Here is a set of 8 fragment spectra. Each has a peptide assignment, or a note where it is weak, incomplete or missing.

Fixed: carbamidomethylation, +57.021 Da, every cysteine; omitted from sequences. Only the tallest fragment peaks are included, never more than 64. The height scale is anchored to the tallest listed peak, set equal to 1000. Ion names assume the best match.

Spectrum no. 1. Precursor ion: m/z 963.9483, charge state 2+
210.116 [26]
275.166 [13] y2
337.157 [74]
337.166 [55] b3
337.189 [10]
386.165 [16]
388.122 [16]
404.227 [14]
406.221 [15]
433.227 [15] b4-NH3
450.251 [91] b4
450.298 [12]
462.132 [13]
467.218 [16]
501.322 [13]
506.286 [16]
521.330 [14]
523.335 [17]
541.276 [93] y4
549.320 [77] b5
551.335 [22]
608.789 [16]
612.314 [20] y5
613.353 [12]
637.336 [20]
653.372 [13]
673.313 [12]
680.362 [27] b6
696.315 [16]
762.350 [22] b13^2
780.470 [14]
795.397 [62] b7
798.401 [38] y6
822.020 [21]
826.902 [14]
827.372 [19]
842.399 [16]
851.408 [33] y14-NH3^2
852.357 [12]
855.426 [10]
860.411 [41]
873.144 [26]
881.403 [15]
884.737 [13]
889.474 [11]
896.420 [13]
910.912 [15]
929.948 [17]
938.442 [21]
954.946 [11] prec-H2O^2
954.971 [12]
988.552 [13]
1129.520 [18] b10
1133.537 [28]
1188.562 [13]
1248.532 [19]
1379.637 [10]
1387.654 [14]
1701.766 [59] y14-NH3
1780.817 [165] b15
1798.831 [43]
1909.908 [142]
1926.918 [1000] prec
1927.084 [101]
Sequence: AHQLVMDGYNWAHEQK, probability 0.99
Backbone bonds with an ion: 11 of 15
Precursor neutral mass: 1925.882 Da

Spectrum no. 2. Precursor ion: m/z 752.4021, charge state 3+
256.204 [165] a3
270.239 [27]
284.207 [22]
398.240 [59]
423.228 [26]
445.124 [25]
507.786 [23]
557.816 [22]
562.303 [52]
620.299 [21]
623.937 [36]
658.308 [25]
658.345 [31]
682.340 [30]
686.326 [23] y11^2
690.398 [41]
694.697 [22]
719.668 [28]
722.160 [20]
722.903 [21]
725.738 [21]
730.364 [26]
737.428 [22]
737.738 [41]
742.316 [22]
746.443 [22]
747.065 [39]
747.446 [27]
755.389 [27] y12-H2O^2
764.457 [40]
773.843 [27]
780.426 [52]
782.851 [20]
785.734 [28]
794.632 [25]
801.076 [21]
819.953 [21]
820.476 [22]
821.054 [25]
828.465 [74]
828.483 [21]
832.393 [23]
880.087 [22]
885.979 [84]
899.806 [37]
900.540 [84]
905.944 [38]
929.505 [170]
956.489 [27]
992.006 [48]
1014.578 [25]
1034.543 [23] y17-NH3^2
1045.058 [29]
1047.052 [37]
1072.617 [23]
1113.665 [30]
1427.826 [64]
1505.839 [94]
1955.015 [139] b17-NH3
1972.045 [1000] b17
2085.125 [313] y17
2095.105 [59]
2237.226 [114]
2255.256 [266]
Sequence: AVLMLSLRCTGHRVVDYHK, probability 0.60
Precursor neutral mass: 2254.184 Da

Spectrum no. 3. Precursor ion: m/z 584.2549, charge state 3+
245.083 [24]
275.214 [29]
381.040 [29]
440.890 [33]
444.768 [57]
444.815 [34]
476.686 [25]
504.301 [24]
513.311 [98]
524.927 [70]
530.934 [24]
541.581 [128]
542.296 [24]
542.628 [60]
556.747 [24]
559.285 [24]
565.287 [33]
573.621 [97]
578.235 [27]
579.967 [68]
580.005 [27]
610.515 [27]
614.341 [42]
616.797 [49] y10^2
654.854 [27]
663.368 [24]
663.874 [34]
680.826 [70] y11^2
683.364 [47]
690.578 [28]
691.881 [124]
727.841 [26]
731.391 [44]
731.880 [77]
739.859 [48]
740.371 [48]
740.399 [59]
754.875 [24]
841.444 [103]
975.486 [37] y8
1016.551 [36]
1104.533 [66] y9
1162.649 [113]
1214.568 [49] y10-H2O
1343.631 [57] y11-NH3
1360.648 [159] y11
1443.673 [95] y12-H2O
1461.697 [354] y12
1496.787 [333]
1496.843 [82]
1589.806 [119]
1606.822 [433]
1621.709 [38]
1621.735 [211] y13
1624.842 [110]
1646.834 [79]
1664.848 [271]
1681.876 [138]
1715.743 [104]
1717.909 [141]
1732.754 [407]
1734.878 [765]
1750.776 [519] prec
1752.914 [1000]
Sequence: ECTQQEKDRDGCPK, probability 0.90
Backbone bonds with an ion: 6 of 13
Taxon: Arabidopsis thaliana
Precursor neutral mass: 1749.743 Da

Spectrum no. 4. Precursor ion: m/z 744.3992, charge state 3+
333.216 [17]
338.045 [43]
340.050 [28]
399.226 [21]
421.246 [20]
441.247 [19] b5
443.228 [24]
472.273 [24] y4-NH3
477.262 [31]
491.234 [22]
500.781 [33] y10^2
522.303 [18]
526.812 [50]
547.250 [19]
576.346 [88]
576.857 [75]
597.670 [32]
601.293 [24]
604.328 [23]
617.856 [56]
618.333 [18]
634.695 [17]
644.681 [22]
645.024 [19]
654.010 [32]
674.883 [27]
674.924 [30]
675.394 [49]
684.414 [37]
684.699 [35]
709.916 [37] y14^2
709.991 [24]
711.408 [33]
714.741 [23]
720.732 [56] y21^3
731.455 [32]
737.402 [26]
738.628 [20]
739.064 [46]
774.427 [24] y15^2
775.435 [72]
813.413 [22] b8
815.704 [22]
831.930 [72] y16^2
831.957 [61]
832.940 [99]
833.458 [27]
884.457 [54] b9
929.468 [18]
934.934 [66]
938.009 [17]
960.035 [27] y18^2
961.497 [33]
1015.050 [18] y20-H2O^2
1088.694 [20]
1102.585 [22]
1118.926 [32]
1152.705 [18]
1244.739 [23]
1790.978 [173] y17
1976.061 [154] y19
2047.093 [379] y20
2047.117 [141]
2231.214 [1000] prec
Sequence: ALAGQKDEALFSANAAALASRR, probability 0.90
Backbone bonds with an ion: 10 of 21
Precursor neutral mass: 2230.176 Da

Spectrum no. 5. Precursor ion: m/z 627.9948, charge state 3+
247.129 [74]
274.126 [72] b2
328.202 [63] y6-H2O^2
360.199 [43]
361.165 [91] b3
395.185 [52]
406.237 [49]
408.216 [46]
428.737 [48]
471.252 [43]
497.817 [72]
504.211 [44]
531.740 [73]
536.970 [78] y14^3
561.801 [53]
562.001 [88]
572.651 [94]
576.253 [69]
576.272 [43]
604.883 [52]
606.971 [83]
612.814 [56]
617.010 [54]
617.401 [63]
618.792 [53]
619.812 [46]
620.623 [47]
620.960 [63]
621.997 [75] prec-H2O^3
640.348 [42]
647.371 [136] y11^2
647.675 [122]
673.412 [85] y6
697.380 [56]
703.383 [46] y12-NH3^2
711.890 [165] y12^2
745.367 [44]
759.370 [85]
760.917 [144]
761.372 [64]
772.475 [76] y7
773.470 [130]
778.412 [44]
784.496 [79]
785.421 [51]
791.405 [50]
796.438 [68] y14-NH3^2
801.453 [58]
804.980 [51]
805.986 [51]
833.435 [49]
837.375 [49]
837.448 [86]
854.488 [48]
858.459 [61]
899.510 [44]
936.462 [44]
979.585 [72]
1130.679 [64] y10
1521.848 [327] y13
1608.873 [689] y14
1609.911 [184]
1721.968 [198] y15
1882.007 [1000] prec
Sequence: CLSVEYTEKVGEIAKR, probability 0.90
Backbone bonds with an ion: 8 of 15
Precursor neutral mass: 1880.963 Da

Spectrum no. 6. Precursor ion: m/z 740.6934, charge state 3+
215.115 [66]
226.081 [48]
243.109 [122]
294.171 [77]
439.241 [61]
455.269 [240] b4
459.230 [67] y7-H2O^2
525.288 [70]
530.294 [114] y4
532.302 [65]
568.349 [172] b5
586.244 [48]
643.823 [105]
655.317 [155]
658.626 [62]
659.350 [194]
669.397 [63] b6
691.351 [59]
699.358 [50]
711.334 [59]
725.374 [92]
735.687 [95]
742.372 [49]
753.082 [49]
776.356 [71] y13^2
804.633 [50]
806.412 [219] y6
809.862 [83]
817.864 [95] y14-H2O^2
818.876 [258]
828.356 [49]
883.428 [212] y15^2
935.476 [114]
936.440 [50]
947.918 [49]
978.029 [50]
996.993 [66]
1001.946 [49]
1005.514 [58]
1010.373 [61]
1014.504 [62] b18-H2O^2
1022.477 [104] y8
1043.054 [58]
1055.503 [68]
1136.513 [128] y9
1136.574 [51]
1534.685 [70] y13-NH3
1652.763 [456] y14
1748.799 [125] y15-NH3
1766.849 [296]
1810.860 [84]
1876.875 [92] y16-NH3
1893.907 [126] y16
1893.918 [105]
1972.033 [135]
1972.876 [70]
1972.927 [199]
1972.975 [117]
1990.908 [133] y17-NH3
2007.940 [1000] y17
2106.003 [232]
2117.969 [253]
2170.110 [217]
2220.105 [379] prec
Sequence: IVNQLTNEATNSEFEFHAR, probability 0.90
Backbone bonds with an ion: 9 of 18
Precursor neutral mass: 2219.058 Da

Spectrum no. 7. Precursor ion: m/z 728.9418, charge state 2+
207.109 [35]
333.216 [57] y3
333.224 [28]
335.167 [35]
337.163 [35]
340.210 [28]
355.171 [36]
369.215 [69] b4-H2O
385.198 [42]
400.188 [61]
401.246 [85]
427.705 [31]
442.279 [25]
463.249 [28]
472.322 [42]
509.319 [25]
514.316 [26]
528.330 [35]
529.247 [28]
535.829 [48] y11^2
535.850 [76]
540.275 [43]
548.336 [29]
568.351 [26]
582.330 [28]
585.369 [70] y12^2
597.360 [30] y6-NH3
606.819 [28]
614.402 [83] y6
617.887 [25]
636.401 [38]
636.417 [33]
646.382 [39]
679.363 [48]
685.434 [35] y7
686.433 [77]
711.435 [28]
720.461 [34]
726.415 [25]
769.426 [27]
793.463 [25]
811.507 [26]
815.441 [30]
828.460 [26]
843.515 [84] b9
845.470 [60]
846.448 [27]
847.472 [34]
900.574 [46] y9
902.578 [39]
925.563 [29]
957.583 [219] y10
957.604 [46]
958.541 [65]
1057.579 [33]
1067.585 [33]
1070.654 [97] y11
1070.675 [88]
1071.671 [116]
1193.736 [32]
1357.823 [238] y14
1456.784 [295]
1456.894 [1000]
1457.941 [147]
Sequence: VSTVLGSKAPALSVK, probability 0.90
Backbone bonds with an ion: 8 of 14
Precursor neutral mass: 1455.869 Da

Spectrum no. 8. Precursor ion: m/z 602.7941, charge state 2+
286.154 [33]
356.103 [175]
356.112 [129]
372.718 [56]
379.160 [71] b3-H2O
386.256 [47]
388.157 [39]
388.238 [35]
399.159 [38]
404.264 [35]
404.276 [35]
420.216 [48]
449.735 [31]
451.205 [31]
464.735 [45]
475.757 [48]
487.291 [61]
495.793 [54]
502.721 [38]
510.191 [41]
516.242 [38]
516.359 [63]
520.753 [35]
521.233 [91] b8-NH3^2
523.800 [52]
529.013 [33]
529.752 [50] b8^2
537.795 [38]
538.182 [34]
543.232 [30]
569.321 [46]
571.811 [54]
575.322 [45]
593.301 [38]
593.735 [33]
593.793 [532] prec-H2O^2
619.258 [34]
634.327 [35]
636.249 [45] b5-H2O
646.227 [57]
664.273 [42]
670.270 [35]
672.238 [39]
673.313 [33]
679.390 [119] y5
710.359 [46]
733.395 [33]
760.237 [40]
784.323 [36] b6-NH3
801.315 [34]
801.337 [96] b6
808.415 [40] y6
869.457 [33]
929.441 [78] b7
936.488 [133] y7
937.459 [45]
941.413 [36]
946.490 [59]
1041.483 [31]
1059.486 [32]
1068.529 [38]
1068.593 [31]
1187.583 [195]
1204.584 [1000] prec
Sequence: HMQEQFKEK, probability 0.99
Backbone bonds with an ion: 6 of 8
Precursor neutral mass: 1203.574 Da

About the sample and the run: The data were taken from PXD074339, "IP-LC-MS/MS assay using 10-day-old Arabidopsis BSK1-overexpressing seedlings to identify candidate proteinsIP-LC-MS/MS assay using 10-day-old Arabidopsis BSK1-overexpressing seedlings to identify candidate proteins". The analysed material came from Arabidopsis thaliana. Experimental condition: material: seedlings; time: 10 days; extract: anti-GFP immunoprecipitation. Digestion protease: trypsin. Instrument: timsTOF Pro; fragmentation: CID.